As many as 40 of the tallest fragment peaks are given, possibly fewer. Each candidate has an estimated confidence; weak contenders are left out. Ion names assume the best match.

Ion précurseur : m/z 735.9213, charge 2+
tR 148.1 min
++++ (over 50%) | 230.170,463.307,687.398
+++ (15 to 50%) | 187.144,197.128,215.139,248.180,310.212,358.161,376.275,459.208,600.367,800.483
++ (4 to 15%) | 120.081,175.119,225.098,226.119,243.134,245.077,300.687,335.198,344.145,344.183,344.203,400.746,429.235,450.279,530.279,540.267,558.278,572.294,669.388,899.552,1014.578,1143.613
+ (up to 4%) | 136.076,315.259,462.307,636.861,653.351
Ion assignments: 376.275 -> y1+ | 463.307 -> y2+ | 600.367 -> y3+ | 687.398 -> y4+ | 800.483 -> y5+ | 400.746 -> y5++ | 899.552 -> y6+ | 450.279 -> y6++ | 1014.578 -> y7+ | 1143.613 -> y8+ | 215.139 -> b2+ | 572.294 -> b5+ | 669.388 -> y4-H2O+ | 197.128 -> b2-H2O+ | 310.212 -> b3-H2O+ | 653.351 -> b6-H2O+ | 187.144 -> a2+ | 225.098 -> SH internal | 243.134 -> LE internal | 245.077 -> ED internal | 344.145 -> EDV internal | 344.183 -> TLE internal | 358.161 -> LED internal | 459.208 -> TLED internal | 230.170 -> cleaved tag
ID: ITLEDVISHSK(tmt), confident, 99%
Monoisotopic mass: 1469.8292 Da
Mass error: -0.8 ppm
Intensity explained: 83%
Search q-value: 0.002
Protein: Ras GTPase-activating-like protein IQGAP2 (IQGAP2, Q13576)
Location: 840-850

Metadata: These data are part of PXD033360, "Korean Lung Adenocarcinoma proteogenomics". The sample is from Homo sapiens. Sample conditions: material: lung tissue; clinical group: never-smoker lung adenocarcinoma without EGFR or ALK alteration; extract: tryptic peptides, high-pH reversed-phase fraction, global proteome; fraction: 14. The proteins underwent trypsin digestion. Run on Q Exactive, fragmented with HCD.